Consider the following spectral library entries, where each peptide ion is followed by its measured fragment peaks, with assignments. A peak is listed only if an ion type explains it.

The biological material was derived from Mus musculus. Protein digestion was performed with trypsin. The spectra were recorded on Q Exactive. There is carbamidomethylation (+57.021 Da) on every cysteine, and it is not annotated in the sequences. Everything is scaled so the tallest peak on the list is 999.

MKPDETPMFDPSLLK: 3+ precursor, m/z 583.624
102.05 213 imm(E)
104.05 170 imm(M)
120.08 992 imm(F)
129.10 999 y(1)-H2O
130.09 173 y(1)-NH3
147.11 188 y(1)
260.20 171 y(2)
280.16 143 PSL-H2O internal
298.18 204 PSL internal
342.13 227 PDE internal
443.17 164 PDET internal
491.19 118 PMFD internal
557.36 738 y(5)
672.39 101 y(6)
819.46 205 y(7)
950.49 103 y(8)
1047.54 106 y(9)
Probability: 99%

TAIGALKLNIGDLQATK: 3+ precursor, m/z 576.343
101.07 199 imm(Q)
129.10 999 y(1)-H2O
130.09 186 y(1)-NH3
145.10 632 a(2)
147.11 236 y(1)
155.08 77 b(2)-H2O
173.09 490 b(2)
242.15 173 AIG internal
248.16 100 y(2)
319.20 92 y(3)
560.33 87 y(5)
600.84 83 y(11)^2
721.41 109 y(14)^2
721.92 135 y(14)^2+i
732.38 217 y(7)
777.95 69 y(15)^2
845.46 85 y(8)
959.50 128 y(9)
1072.59 202 y(10)
Probability: 90%

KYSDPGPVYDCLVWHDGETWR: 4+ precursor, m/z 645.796
102.05 48 imm(E)
110.07 209 imm(H)
133.04 126 imm(C(cam))
136.08 642 imm(Y)
155.08 71 PG internal
159.09 150 imm(W)
169.13 235 PV-CO internal
175.12 198 y(1)
197.13 131 PV internal
213.16 47 LV internal
246.13 101 CL-CO internal
274.12 78 CL internal
276.06 125 DC internal
279.10 51 YD internal
373.18 184 b(7)^2
389.15 114 DCL internal
439.12 142 YDC internal
450.70 168 y(7)^2
462.25 62 y(3)
488.21 70 DCLV internal
494.22 249 b(4)
543.74 94 y(8)^2
552.21 48 YDCL internal
593.27 68 y(9)^2
630.29 66 b(6)-H2O
648.30 999 b(6)
729.83 74 y(11)^2
763.33 217 y(6)
787.34 102 y(12)^2
844.41 138 b(8)
868.87 115 y(13)^2
900.39 310 y(7)
1086.47 422 y(8)
1185.54 126 y(9)
Probability: 99%